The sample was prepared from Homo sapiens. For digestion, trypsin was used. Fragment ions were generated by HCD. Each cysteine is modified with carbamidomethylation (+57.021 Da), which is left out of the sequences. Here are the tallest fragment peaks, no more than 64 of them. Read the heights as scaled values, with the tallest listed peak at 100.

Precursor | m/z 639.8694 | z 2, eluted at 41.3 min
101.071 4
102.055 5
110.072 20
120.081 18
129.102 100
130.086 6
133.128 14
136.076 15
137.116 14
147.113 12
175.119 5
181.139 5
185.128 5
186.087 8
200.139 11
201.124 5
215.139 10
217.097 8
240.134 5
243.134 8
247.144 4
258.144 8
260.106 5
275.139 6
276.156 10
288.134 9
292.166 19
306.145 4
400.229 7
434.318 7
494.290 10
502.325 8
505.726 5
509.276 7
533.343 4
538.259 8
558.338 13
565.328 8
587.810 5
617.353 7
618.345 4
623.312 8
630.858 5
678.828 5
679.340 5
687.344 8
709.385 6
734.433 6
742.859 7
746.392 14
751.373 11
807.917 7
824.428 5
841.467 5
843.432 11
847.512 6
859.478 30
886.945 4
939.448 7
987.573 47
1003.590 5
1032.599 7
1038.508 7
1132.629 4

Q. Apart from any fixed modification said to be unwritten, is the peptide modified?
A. No.

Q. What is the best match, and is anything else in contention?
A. {"YKKLEDLLEK": "99%"}

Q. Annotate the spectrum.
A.
* 102.055 = imm E
* 129.102 = y1-H2O
* 130.086 = y1-NH3
* 136.076 = imm Y
* 147.113 = y1
* 258.144 = y2-H2O
* 275.139 = b2-NH3
* 276.156 = y2
* 292.166 = b2
* 494.290 = y8(2+)
* 502.325 = y4
* 533.343 = b4
* 558.338 = y9(2+)
* 617.353 = y5
* 630.858 = prec-H2O(2+)
* 746.392 = y6
* 841.467 = y7-H2O
* 859.478 = y7
* 987.573 = y8
* 1003.590 = b8
* 1132.629 = b9

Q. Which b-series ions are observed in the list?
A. b2, b4, b8 and b9.

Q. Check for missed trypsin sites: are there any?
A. 2 in total, after K2 and K3.